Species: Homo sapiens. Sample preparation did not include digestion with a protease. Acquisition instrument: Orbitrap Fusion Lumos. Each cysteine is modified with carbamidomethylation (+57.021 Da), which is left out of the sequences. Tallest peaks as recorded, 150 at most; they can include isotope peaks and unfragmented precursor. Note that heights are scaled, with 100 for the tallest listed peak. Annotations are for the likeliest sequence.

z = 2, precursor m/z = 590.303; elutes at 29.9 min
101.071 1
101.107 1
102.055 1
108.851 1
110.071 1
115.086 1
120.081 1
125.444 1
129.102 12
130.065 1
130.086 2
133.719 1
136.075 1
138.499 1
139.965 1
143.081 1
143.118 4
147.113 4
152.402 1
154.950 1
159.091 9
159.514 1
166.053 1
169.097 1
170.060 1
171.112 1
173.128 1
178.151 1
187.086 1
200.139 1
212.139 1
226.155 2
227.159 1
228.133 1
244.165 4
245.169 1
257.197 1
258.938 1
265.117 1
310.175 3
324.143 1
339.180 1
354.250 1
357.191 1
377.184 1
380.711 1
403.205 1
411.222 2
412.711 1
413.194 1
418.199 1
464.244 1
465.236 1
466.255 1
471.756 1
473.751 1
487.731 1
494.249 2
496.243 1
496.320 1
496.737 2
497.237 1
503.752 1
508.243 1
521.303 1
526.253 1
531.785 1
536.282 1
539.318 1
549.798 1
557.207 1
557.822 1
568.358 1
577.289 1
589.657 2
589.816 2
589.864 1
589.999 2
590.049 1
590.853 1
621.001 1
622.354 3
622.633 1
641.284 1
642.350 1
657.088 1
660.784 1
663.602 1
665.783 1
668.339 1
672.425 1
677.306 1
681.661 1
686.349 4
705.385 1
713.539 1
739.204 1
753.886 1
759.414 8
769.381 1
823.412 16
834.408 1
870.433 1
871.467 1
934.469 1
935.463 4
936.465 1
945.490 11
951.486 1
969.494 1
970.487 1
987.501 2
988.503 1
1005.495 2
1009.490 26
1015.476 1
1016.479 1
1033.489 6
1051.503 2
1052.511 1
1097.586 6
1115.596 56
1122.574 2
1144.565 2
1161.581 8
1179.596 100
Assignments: 101.107 imm. K, 110.071 imm. H, 129.102 y1-H2O, 130.086 y1-NH3, 136.075 imm. Y, 143.118 a2, 147.113 y1, 159.091 imm. W, 171.112 b2, 310.175 y2, 339.180 b3-H2O, 357.191 b3, 377.184 M[+15.9949]KT internal, 403.205 y6-H2O²⁺, 411.222 y3, 413.194 HM[+15.9949]K internal, 466.255 a4, 494.249 b4, 496.243 y7-H2O²⁺, 496.737 y7-NH3²⁺, 497.237 y7-NH3²⁺+i, 508.243 b8-H2O²⁺, 521.303 y4-H2O, 539.318 y4, 577.289 b5-CH4SO, 622.354 y5-CH4SO, 641.284 b5, 668.339 y5-H2O, 686.349 y5, 705.385 b6-CH4SO, 759.414 y6-CH4SO, 769.381 b6, 823.412 y6, 870.433 b7, 945.490 y7-CH4SO, 969.494 b8-CH4SO, 1005.495 a8, 1009.490 y7, 1015.476 b8-H2O, 1016.479 b8-H2O+i, 1033.489 b8, 1122.574 y8, 1179.596 prec
Ranking:
1) GLWHM[+15.9949]KTYK | 99%
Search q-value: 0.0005 | Observed mass: 1178.591 Da | Residues whose order the peaks leave open: none